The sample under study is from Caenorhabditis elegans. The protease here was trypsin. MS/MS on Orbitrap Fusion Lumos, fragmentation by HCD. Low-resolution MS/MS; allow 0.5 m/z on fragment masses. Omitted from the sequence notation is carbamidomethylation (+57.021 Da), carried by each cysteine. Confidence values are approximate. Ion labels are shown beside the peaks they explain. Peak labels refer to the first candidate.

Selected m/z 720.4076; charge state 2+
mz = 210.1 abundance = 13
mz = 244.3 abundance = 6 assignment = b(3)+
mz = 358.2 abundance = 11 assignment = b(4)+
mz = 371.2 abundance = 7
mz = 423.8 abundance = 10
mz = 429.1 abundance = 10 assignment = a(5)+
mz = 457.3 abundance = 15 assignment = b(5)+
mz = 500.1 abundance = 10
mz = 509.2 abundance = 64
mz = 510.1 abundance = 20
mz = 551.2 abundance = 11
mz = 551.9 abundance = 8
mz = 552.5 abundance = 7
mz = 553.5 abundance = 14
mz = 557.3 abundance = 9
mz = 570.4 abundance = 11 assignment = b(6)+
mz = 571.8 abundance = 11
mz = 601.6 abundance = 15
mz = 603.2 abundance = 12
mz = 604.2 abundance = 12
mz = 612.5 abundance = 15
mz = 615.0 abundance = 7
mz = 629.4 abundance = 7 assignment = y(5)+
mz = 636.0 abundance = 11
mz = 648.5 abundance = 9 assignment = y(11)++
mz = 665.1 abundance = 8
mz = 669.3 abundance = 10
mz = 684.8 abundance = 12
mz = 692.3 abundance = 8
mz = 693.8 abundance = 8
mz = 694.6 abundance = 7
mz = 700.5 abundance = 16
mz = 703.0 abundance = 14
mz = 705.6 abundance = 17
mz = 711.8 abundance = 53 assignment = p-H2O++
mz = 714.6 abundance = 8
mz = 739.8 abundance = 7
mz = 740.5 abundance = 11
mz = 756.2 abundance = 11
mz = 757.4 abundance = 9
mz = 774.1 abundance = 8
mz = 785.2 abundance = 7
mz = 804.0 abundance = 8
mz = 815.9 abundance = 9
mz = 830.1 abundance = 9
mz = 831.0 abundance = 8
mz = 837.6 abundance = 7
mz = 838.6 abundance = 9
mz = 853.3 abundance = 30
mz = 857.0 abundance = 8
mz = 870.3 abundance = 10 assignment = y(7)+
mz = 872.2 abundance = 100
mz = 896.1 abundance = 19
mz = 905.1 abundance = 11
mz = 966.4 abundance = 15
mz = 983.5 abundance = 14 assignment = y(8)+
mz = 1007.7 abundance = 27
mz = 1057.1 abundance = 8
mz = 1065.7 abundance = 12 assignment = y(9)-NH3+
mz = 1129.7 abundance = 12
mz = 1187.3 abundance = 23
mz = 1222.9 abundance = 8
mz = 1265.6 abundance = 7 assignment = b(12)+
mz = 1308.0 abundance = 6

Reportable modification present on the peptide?
No reportable modification.

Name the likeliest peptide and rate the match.
SGVNVLIQPSNRR (very high)

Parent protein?
Saccharopine dehydrogenase (aass-1, U4PFH6), residues 59 to 71.

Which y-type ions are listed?
y5, y7, y8 and y11.

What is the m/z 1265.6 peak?
m/z 1265.6 = b(12)+; the first 12 residues (SGVNVLIQPSNR), charge 1+.

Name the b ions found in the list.
b3, b4, b5, b6 and b12.